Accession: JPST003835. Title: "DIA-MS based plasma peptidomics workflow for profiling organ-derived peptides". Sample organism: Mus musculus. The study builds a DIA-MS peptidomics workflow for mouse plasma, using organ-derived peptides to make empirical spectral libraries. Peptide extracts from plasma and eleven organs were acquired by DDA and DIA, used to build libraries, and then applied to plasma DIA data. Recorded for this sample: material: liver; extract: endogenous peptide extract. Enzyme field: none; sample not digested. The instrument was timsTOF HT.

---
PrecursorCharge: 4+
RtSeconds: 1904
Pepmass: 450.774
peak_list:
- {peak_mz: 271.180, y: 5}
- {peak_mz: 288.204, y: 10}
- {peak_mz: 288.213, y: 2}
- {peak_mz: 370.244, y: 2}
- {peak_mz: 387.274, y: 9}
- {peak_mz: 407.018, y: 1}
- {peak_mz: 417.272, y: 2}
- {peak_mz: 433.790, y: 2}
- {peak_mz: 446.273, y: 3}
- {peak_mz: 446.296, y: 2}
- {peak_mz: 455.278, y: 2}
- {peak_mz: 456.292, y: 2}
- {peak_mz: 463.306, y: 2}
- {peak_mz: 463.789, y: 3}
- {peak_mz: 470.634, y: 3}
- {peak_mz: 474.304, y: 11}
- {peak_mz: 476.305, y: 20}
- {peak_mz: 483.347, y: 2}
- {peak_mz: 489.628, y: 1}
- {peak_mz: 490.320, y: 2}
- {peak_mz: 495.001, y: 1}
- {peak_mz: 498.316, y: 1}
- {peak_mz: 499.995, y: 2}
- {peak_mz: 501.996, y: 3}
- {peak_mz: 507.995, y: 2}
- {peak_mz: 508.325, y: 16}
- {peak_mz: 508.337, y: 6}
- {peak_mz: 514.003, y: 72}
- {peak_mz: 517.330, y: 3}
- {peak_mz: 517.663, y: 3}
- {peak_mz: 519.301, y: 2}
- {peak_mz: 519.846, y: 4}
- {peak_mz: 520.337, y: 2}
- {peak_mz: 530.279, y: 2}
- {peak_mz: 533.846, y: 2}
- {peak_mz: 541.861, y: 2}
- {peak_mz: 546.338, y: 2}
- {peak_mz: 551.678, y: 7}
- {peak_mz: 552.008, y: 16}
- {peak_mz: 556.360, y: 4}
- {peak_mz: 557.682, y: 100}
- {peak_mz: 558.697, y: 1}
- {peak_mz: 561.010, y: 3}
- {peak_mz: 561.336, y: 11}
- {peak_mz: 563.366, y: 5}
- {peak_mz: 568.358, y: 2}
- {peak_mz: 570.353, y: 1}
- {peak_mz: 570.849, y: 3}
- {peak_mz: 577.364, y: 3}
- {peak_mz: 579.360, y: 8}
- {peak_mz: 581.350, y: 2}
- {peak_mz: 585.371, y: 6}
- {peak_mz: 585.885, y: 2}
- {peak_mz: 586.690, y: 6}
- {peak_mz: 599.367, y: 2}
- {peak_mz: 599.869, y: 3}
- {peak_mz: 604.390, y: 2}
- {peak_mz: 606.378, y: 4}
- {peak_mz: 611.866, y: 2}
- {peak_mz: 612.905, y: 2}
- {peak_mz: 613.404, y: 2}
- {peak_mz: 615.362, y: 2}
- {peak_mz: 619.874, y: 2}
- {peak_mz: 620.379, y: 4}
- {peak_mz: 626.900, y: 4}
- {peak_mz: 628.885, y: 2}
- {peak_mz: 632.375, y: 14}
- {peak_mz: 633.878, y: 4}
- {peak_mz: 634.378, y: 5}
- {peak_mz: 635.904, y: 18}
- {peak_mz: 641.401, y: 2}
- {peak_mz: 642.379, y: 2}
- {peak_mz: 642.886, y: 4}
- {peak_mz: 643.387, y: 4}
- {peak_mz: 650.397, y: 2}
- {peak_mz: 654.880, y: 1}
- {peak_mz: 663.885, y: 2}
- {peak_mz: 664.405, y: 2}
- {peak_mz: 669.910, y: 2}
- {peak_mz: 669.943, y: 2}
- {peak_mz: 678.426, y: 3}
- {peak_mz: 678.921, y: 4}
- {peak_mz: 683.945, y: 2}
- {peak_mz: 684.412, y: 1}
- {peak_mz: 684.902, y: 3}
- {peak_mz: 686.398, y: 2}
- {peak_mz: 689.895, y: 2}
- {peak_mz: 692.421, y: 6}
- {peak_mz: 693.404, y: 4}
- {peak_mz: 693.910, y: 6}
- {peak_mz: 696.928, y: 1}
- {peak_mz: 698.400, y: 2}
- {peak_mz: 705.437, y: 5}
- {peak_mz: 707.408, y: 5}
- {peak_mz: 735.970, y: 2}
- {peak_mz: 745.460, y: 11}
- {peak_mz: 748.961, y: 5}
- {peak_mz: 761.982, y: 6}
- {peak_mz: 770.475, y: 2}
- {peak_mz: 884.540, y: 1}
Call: (ac)-SMLRLQKRLASSVLR - 0.99
Molecular formula: C77H142N26O21S
Calculated mass: 1799.0564 Da
Intensity explained: 60%
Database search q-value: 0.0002
Protein match: Large ribosomal subunit protein eL19 (Rpl19, P84099)
Protein positions: 2-16
Species: Mus musculus
Observed mass: 1799.067 Da
Annotated peaks:
y14^3: 557.682
y13^3: 514.003
y12^3: 476.305
y11^2: 635.904
y6: 632.375
y5: 561.336
y7: 745.460
y4: 474.304
y2: 288.204
y3: 387.274
y10^2: 579.360
y13-NH3^2: 761.982
b12^2: 707.408
y12-NH3^2: 705.437
y2-NH3: 271.180
b10^2: 620.379
y11-H2O^2: 626.900
precursor-H2O^4: 446.273
y10-NH3^2: 570.849
b4: 530.279
b10-NH3^2: 611.866
b12-H2O^2: 698.400
y3-NH3: 370.244
y4-H2O: 456.292
b8-H2O^2: 519.301
b11^2: 663.885
b11-H2O^2: 654.880
y8-NH3: 884.540
y10-H2O^2: 570.353